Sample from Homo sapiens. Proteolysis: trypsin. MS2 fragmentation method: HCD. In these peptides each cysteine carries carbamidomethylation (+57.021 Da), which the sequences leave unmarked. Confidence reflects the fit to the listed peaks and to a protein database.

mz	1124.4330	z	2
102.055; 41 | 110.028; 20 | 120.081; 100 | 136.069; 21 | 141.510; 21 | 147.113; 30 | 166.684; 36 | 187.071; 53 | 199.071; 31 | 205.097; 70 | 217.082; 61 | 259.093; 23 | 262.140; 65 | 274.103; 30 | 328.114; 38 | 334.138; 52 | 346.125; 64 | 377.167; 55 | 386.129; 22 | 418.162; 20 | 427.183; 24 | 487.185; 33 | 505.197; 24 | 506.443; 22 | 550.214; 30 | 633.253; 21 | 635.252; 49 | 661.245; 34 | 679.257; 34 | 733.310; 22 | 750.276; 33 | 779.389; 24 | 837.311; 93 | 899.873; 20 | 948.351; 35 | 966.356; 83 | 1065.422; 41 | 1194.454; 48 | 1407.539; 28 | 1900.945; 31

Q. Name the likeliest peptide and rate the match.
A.
#1 FGESEEVEM(ox)EVESDEEDDK [0.99]

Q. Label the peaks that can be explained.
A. 102.06 is imm(E), 120.08 is imm(F), 147.11 is y1, 187.07 is int(GE), 199.07 is int(ES-H2O), 205.10 is b2, 217.08 is int(ES), 259.09 is int(EE), 262.14 is y2, 274.10 is int(GES), 328.11 is int(ESE-H2O), 334.14 is b3, 346.13 is int(ESE), 377.17 is y3, 505.20 is int(EVEM(ox)), 550.21 is b5, 635.25 is y5, 661.25 is b6-H2O, 679.26 is b6, 750.28 is y6, 837.31 is y7, 948.35 is y8-H2O, 966.36 is y8, 1065.42 is y9, 1194.45 is y10